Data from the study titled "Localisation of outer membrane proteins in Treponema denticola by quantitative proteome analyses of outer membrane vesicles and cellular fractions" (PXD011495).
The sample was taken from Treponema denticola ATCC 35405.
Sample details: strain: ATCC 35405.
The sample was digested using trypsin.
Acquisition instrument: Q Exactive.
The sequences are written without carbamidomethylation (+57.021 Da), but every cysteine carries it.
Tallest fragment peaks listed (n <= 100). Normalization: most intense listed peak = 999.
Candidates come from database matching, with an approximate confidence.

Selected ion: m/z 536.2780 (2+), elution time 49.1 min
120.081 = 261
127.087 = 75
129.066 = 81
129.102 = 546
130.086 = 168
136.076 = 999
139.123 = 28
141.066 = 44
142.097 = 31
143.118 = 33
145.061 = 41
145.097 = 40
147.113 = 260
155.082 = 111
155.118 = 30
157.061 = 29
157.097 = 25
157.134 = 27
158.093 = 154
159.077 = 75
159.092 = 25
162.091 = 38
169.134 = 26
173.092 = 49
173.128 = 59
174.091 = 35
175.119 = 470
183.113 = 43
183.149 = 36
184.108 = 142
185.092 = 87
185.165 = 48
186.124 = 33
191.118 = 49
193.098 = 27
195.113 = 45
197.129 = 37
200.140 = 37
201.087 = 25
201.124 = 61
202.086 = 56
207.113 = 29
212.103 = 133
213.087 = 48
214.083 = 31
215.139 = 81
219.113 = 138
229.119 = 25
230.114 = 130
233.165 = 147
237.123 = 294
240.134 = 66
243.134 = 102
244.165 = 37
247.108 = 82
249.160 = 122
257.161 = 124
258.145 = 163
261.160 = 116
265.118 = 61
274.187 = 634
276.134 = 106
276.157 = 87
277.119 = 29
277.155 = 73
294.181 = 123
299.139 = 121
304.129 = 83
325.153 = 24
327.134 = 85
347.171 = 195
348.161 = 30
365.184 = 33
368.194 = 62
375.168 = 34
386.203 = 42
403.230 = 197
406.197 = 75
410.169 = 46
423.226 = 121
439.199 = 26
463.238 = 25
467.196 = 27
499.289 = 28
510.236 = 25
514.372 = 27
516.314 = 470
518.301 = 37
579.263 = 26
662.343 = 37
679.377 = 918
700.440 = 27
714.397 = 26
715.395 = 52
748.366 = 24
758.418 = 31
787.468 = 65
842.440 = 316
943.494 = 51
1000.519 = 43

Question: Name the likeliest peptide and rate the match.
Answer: AGTYYIEVR
Reliability: 99%

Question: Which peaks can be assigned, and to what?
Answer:
b_2: 129.066
Imm-Y: 136.076
internal GT-H2O: 141.066
y_1-NH3: 158.093
internal GT: 159.077
y_1: 175.119
internal EV-CO: 201.124
b_3-H2O: 212.103
internal IE-CO: 215.139
internal EV: 229.119
b_3: 230.114
internal TY-CO: 237.123
internal IE: 243.134
internal TY-H2O: 247.108
internal YI-CO: 249.160
y_2-NH3: 257.161
internal TY: 265.118
y_2: 274.187
internal YI: 277.155
internal YY-CO: 299.139
internal YY: 327.134
b_4-H2O: 375.168
y_3-NH3: 386.203
y_3: 403.230
internal YIE: 406.197
y_7-H2O++: 463.238
y_4-NH3: 499.289
y_4: 516.314
y_5: 679.377
y_6: 842.440
y_7: 943.494
y_8: 1000.519

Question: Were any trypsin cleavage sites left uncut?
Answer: It has none.

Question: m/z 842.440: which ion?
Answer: m/z: 842.440 | Ion: y_6 | Description: the last 6 residues (YYIEVR), charge 1+